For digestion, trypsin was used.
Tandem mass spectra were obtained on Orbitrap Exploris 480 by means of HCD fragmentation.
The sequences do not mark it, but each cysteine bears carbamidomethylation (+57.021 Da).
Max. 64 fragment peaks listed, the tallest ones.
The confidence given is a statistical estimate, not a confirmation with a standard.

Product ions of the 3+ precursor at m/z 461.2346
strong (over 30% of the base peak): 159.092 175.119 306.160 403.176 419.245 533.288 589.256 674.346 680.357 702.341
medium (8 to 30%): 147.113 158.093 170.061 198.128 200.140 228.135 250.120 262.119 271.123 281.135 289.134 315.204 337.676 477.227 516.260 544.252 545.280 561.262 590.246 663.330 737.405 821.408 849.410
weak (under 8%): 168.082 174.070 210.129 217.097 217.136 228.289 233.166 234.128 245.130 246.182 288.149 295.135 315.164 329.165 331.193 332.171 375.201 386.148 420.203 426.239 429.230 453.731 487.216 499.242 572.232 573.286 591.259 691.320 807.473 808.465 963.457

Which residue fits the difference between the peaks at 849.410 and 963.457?
Spacing 114.047 -> asparagine (N), residue mass 114.043.

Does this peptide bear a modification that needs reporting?
No, none to report.

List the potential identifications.
MRDWLFNIMR
Assignment confidence: 99%

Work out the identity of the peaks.
y1-17 at 158.093 | imm. W at 159.092 | y1 at 175.119 | internal NI-28 at 200.140 | y3(2+) at 210.129 | internal IM-28 at 217.136 | internal NI at 228.135 | internal IM at 245.130 | internal FN at 262.119 | b2-17 at 271.123 | b2 at 288.149 | y2-17 at 289.134 | b4(2+) at 295.135 | y2 at 306.160 | y5-17(2+) at 332.171 | internal LFN at 375.201 | b3-17 at 386.148 | b3 at 403.176 | y3 at 419.245 | y4-17 at 516.260 | y4 at 533.288 | a4 at 561.262 | b4-17 at 572.232 | b4 at 589.256 | y5-17 at 663.330 | a5 at 674.346 | y5 at 680.357 | b5 at 702.341 | b6 at 849.410 | b7 at 963.457

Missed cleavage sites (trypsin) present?
1 left uncut: after R2.

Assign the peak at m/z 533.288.
The peak at m/z 533.288 is y4: the last 4 residues (NIMR), charge 1+.

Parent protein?
Secreted protein acidic and rich in cysteine (732958, Q1HPY3), residues 196 to 205.

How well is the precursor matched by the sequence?
The deviation from the calculated m/z of 461.2338 is +1.8 ppm.